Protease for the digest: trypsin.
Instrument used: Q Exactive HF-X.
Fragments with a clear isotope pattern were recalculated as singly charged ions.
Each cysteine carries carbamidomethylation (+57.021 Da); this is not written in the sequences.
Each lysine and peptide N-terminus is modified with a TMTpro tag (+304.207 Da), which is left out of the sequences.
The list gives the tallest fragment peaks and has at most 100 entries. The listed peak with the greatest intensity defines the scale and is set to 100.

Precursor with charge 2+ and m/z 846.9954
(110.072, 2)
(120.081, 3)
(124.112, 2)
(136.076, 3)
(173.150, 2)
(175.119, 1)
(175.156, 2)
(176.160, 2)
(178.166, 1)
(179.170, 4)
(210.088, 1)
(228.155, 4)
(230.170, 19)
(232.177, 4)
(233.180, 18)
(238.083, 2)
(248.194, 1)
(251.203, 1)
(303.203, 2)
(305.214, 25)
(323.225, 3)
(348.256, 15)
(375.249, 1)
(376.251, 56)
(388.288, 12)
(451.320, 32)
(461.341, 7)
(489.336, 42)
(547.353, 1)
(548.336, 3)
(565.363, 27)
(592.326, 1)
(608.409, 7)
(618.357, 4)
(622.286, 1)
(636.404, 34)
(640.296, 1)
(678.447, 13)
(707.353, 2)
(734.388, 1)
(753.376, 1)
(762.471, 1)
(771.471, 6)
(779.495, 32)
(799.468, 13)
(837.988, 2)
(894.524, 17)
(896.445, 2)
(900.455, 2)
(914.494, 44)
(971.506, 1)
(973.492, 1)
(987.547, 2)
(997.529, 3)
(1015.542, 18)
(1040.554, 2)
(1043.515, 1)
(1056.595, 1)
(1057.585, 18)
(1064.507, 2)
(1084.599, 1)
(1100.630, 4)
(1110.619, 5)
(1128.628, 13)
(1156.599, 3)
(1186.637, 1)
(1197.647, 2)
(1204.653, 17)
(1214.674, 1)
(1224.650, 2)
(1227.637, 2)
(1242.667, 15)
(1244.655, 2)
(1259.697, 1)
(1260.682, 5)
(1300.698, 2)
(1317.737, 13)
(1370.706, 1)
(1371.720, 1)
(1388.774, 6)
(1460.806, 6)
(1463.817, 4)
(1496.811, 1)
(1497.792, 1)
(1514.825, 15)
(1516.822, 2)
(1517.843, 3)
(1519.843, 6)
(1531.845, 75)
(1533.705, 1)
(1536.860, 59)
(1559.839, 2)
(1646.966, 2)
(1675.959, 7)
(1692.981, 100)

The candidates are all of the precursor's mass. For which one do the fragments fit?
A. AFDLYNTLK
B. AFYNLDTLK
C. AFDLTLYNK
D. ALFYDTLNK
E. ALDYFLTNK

It is D, ALFYDTLNK. b and y ions matched to peaks: 6 for A, 4 for B, 6 for C, 16 for D and 10 for E.

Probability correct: 99%
What each peak is:
y1 +K 451.320
y2 +N 565.363
y3 +L 678.447
y4 +T 779.495
y5 +D 894.524
y6 +Y 1057.585
y7 +F 1204.653
y8 +L 1317.737
b1 +A 376.251
b2 +L 489.336
b3 +F 636.404
b4 +Y 799.468
b5 +D 914.494
b6 +T 1015.542
b7 +L 1128.628
b8 +N 1242.667
y2-H2O 547.353
y2-NH3 548.336
y4-NH3 762.471
y6-NH3 1040.554
y7-H2O 1186.637
b6-H2O 997.529
b7-H2O 1110.619
b8-H2O 1224.650
a1 348.256
a2 461.341
a3 608.409
a4 771.471
a6 987.547
a7 1100.630
a8 1214.674
p-H2O++ 837.988
p 1692.981
imm. F 120.081
imm. Y 136.076
tag ion 305.214